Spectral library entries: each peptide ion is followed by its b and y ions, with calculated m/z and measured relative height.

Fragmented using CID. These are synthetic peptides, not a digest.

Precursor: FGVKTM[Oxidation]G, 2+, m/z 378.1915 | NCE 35
205.097	589 [b2]
223.075	30 [y2]
276.147	50 [y5(2+)]
304.166	200 [b3]
304.657	30 [y6(2+)]
324.122	110 [y3]
340.675	939 [b6(2+)]
432.261	30 [b4]
452.217	589 [y4]
533.308	80 [b5]
551.286	999 [y5]
608.307	819 [y6]
680.344	30 [b6]

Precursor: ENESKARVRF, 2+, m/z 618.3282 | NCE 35
244.093	24 [b2]
322.187	24 [y2]
421.256	97 [y3]
432.264	439 [y7(2+)]
496.785	49 [y8(2+)]
535.789	999 [b9(2+)]
553.807	853 [y9(2+)]
577.357	24 [y4]
588.262	146 [b5]
815.401	73 [b7]
914.469	49 [b8]